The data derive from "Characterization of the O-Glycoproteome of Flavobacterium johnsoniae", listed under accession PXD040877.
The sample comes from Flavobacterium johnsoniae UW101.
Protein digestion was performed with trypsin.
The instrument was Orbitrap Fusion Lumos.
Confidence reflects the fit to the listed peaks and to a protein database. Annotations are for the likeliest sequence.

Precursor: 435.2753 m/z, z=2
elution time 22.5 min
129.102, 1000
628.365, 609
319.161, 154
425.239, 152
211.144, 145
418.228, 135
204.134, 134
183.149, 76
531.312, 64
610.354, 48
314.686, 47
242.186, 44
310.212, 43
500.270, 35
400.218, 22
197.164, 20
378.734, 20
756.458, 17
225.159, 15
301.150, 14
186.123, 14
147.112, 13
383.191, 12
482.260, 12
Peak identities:
  147.112 y(1) +K
  204.134 y(2) +G
  319.161 y(3) +D
  418.228 y(4) +V
  531.312 y(5) +L
  628.365 y(6) +P
  314.686 y(6)^2
  756.458 y(7) +K
  378.734 y(7)^2
  242.186 b(2) +IK
  129.102 y(1)-H2O
  186.123 y(2)-H2O
  301.150 y(3)-H2O
  400.218 y(4)-H2O
  610.354 y(6)-H2O
  225.159 b(2)-NH3
  183.149 int PL-CO
  211.144 int PL
  310.212 int PLV
  425.239 int PLVD
  482.260 int PLVDG
Ranked matches: {"IKPLVDGK": "99%"}
PTMs: none
Molecular formula: C40H72N10O11
Calculated monoisotopic mass: 868.5382 Da
Bond coverage: 7 of 7
Protein: Efflux transporter, RND family, MFP subunit (Fjoh_3228, A5FEW7)
Species: Flavobacterium johnsoniae
Order taken from the database: none